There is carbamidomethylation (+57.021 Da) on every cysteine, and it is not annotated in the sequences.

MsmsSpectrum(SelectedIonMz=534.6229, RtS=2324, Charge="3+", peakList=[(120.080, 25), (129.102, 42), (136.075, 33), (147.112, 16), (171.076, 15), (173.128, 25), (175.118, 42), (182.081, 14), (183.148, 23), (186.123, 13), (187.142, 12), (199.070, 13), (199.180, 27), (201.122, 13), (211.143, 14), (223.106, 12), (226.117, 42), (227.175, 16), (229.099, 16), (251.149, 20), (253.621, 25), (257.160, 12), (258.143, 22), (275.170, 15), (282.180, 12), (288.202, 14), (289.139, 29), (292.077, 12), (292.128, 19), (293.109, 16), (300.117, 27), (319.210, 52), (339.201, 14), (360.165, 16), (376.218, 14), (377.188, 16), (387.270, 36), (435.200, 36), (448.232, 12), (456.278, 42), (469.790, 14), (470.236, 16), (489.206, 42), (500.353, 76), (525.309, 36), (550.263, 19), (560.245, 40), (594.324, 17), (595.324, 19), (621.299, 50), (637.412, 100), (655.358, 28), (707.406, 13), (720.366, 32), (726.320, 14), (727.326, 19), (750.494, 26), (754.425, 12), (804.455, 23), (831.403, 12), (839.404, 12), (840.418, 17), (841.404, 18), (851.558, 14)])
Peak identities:
129.102,y1-H2O
147.112,y1
186.123,b2
257.160,y2-H2O
258.143,y2-NH3
275.170,y2
435.200,y3
621.299,y5
655.358,b7
720.366,y6
754.425,b8
831.403,y7-NH3
Peptide: GKPMLGAVQVSVCQK
Confidence in the match: very strong, 99%
Elemental formula: C68H120N20O20S2
Calculated monoisotopic mass: 1600.8429 Da
Cleavages seen: 8 of 14
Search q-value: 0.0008
Neutral mass: 1600.847 Da
Specificity: one end was not made by the enzyme
Order not fixed by the main ion series: G1-K2, P3-A7, S11-V12

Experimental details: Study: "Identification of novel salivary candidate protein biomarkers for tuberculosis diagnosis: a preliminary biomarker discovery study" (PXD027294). The sample under study is from Homo sapiens. Saliva from people presenting with symptoms suggestive of tuberculosis was profiled by label-free shotgun proteomics to find candidate diagnostic protein biomarkers. Eleven confirmed TB cases were age-matched with eleven patients with other respiratory diseases, and pooled TB and non-TB samples were also run. Conditions of this sample: material: saliva. The enzyme used for digestion was trypsin. Instrument = Q Exactive; fragmentation = HCD.